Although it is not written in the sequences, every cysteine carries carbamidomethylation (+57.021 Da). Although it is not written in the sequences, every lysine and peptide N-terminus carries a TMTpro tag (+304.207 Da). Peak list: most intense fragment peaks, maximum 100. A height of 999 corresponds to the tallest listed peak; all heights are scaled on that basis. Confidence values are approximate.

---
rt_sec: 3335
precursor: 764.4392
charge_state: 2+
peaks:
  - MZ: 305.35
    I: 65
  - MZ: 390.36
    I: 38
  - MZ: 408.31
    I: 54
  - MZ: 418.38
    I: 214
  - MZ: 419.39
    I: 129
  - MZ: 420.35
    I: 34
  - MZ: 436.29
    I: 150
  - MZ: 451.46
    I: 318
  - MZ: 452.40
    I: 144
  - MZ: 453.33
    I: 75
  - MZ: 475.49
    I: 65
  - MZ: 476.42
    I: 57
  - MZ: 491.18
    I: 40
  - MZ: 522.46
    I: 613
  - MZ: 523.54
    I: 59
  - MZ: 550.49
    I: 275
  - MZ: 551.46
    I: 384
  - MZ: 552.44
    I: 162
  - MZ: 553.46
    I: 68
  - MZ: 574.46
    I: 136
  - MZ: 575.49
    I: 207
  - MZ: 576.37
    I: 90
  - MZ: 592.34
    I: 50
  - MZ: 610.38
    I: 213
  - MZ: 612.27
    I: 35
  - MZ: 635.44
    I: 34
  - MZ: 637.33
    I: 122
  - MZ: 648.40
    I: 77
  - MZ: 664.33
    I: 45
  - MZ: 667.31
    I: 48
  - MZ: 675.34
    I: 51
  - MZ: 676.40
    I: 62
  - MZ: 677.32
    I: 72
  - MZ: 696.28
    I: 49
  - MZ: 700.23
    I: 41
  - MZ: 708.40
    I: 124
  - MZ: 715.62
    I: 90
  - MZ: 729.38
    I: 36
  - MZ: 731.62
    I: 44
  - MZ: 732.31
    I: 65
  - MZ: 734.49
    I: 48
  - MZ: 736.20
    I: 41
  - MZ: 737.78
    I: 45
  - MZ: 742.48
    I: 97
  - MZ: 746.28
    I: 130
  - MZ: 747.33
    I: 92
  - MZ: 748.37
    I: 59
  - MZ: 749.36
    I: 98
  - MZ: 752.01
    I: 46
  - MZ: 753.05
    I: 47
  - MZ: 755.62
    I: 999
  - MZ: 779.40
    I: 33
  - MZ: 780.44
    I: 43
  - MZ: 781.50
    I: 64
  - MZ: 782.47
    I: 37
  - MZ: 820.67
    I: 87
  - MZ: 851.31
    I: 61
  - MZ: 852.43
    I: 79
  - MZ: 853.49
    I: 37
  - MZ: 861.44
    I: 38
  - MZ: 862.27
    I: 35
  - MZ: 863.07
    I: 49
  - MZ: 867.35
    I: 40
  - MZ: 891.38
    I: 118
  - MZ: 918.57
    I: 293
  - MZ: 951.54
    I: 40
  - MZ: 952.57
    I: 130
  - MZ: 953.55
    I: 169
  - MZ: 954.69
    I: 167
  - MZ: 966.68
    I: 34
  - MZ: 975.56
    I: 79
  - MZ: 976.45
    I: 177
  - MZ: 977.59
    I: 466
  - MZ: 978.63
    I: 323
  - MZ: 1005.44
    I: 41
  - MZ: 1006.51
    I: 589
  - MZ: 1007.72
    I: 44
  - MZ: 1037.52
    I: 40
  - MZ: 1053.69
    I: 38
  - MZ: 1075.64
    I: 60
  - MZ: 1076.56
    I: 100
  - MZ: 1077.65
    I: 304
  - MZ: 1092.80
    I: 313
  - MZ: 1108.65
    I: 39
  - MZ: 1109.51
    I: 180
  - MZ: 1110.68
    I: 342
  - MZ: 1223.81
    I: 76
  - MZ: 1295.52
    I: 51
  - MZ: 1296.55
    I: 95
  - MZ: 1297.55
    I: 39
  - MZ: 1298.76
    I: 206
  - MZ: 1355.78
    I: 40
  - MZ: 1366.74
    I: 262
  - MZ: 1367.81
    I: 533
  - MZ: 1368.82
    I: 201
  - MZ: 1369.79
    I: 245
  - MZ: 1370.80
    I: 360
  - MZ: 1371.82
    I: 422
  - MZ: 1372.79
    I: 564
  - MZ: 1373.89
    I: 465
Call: MSSPLADAK
Reliability: 0.99
Mods: only the fixed ones; Calculated mass: 1526.8624 Da; Mass error: +1.0 ppm; Share of listed intensity explained: 30%; Bond coverage: 6 of 8; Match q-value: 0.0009; Protein: Nuclear pore complex protein Nup153 (NUP153, P49790); Protein positions: 318-326; Observed mass: 1526.864 Da; Order not shown by the fragments: P4-L5
Ions assigned: 408.31 [a1]; 436.29 [b1]; 451.46 [y1]; 522.46 [y2]; 592.34 [b3-18]; 610.38 [b3]; 637.33 [y3]; 708.40 [y4]; 755.62 [prec-18^2+]; 820.67 [b5]; 891.38 [b6]; 918.57 [y6]; 1006.51 [b7]; 1075.64 [y8-17]; 1077.65 [b8]; 1092.80 [y8]

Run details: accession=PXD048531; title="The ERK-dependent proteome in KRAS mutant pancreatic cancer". The analysed material came from Homo sapiens. The sample: material: cultured cells; health: pancreatic ductal adenocarcinoma (KRAS mutant); extract: total peptides (global proteome); multiplexed conditions: SCH772984 1 uM vs vehicle (DMSO), 1 h and 24 h; fraction: 8. Proteins were subjected to digestion with trypsin. Acquisition: CID on Orbitrap Fusion Lumos. Expect fragment mass errors of up to 0.5 m/z.